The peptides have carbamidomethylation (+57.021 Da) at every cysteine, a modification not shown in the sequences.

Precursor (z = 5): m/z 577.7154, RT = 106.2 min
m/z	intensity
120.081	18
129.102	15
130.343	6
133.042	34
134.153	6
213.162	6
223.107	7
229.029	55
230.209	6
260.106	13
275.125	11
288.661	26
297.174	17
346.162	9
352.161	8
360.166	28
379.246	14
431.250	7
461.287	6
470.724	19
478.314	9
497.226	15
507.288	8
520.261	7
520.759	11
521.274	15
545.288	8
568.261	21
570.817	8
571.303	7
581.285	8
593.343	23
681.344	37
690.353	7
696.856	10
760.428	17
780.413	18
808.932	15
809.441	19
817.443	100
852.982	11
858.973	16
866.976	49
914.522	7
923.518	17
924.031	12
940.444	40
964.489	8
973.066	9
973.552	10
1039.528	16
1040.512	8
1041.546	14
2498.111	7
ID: KLHVDPENFRLLGNVLVCVLAHHFG
Certainty: high
Modified residues: only the fixed ones
Elemental formula: C132H206N38O33S
Theoretical neutral mass: 2883.5330 Da
Precursor mass error: +2.6 ppm
Share of listed intensity explained: 69%
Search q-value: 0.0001
Residues the ladder does not order: K1-H3, P6-G13, F24-G25
Assignments:
y(2)	223.11
y(3)	360.17
y(4)	497.23
y(5)	568.26
y(6)	681.34
y(7)	780.41
y(8)	940.44
y(8)^2+	470.72
y(9)^2+	520.26
b(3)	379.25
b(4)	478.31
b(5)	593.34
b(5)^2+	297.17
b(13)^2+	760.43
b(13)^3+	507.29
b(14)^2+	817.44
b(15)^2+	866.98
b(16)^2+	923.52
b(17)^2+	973.07
b(4)-17	461.29
b(5)-17^2+	288.66
b(14)-17^2+	808.93
b(16)-18^2+	914.52
internal VC	260.11
internal HH	275.13
internal AHH	346.16
internal HVD	352.16
immonium F	120.08
immonium C(cam)	133.04
b(14)-17^2+ M+1	809.44

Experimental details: Organism of origin: Homo sapiens. Recorded for this sample: material: frontal cortex; clinical group: Alzheimer's disease. Protease: Lys-N. Fragmentation: HCD; instrument: Orbitrap Eclipse.